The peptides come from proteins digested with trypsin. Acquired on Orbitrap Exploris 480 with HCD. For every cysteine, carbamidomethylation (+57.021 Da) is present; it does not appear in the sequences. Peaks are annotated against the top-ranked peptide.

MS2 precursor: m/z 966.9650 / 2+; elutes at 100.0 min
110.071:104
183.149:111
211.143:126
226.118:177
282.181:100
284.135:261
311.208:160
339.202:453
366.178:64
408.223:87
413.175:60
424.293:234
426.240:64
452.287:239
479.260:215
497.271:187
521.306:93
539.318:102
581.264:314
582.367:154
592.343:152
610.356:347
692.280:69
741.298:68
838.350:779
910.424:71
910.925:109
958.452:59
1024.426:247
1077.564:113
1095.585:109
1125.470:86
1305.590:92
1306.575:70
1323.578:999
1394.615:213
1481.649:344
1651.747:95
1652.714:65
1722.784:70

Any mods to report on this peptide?
The answer is no.

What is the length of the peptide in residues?
It has 18 residues.

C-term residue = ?
Q = glutamine.

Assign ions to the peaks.
284.135 (y2 +HQ), 413.175 (y3 +E), 581.264 (y5 +PA), 741.298 (y6 +C), 838.350 (y7 +P), 1024.426 (y8 +W), 1125.470 (y9 +T), 1323.578 (y11 +PT), 1394.615 (y12 +A), 1481.649 (y13 +S), 1651.747 (y15 +GL), 1722.784 (y16 +A), 910.424 (y17^2 +P), 211.143 (b2 +LP), 282.181 (b3 +A), 339.202 (b4 +G), 452.287 (b5 +L), 539.318 (b6 +S), 610.356 (b7 +A), 1095.585 (b11), 521.306 (b6-18), 592.343 (b7-18), 1077.564 (b11-18), 183.149 (a2), 311.208 (a4), 424.293 (a5), 958.452 (prec-17^2), 226.118 (int. PAG), 497.271 (int. PAGLSA), 692.280 (int. PCPAEH), 110.071 (imm. H), 910.925 (y17^2+i)

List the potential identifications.
1. LPAGLSAPTTWPCPAEHQ 99%

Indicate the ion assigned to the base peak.
The ion observed at m/z 1323.578 is y11. It represents the last 11 residues (PTTWPCPAEHQ), charge 1+.

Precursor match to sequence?
Theoretical m/z 966.9673; mass error -2.3 ppm.